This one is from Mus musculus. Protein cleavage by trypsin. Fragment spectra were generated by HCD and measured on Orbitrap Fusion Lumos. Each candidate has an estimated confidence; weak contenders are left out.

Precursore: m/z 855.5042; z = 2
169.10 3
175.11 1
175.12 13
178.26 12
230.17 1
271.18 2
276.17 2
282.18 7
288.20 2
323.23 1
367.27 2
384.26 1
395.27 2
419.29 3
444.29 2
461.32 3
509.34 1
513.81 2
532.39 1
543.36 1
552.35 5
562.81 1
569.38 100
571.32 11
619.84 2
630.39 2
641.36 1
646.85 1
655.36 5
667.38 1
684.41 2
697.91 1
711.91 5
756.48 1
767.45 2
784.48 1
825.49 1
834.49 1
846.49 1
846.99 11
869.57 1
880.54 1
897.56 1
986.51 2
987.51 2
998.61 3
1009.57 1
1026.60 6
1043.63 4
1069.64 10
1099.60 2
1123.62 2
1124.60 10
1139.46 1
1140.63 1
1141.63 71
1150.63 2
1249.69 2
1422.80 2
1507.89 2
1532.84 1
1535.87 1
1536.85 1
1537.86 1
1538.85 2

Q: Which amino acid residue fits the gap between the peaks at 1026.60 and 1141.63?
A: The gap equals 115.03 and corresponds to aspartate (D), which has a residue mass of 115.03.

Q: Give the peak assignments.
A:
175.12,y(1)
288.20,y(2)
569.38,y(5)
684.41,y(6)
1150.63,y(10)
1249.69,y(11)
461.32,b(1)
784.48,b(4)
897.56,b(5)
1026.60,b(6)
513.81,b(6)^2
1141.63,b(7)
571.32,b(7)^2
619.84,b(8)^2
655.36,b(9)^2
1422.80,b(10)
711.91,b(10)^2
271.18,y(2)-17
384.26,y(3)-17
552.35,y(5)-17
667.38,y(6)-17
543.36,b(2)-17
630.39,b(3)-17
767.45,b(4)-17
880.54,b(5)-17
1009.57,b(6)-17
1123.62,b(7)-18
1124.60,b(7)-17
562.81,b(7)-17^2
646.85,b(9)-17^2
532.39,a(2)
756.48,a(4)
869.57,a(5)
998.61,a(6)
846.49,prec-18^2
846.99,prec-17^2
169.10,int(PA)
282.18,int(PAL)
395.27,int(PALI)

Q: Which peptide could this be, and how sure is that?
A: [+304.2071]-RVSHIEDPALIR, probability 99%

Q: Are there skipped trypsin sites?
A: missed=1; after R1.